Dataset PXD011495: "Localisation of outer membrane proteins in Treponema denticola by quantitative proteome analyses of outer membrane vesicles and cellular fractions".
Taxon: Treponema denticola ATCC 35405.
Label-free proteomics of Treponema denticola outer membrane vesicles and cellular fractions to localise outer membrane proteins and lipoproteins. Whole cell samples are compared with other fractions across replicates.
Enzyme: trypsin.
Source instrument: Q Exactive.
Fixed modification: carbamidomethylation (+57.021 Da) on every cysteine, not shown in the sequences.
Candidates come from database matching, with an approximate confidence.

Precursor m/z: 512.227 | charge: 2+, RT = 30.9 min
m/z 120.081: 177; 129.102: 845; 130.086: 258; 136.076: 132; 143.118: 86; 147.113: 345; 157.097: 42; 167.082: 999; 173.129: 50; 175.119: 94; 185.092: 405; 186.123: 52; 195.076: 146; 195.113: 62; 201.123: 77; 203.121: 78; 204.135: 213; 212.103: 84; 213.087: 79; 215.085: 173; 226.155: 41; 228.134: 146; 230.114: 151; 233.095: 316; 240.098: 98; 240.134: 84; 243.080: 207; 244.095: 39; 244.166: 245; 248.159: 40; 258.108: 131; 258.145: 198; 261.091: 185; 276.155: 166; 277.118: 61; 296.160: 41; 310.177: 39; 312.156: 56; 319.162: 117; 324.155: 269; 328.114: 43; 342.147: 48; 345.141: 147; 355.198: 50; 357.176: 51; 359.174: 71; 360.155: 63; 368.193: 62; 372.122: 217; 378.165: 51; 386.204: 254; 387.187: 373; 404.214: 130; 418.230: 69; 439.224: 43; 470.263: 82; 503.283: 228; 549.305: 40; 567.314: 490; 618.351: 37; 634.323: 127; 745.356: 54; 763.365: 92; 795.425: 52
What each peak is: 147.113 -> y1 | 276.155 -> y2 | 404.214 -> y3 | 503.283 -> y4 | 634.323 -> y5 | 763.365 -> y6 | 261.091 -> b2 | 129.102 -> y1-H2O | 130.086 -> y1-NH3 | 258.145 -> y2-H2O | 386.204 -> y3-H2O | 387.187 -> y3-NH3 | 745.356 -> y6-H2O | 243.080 -> b2-H2O | 372.122 -> b3-H2O | 233.095 -> a2 | 357.176 -> int(VQE) | 359.174 -> int(MVQ)
Leading candidate: EMEMVQEK [0.99]
Mods: none
Chemical formula: C41H70N10O16S2
Monoisotopic mass: 1022.4413 Da
Bond coverage: 6 of 7
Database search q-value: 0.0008
Neutral mass: 1022.439 Da
Order not shown by the fragments: E1-M2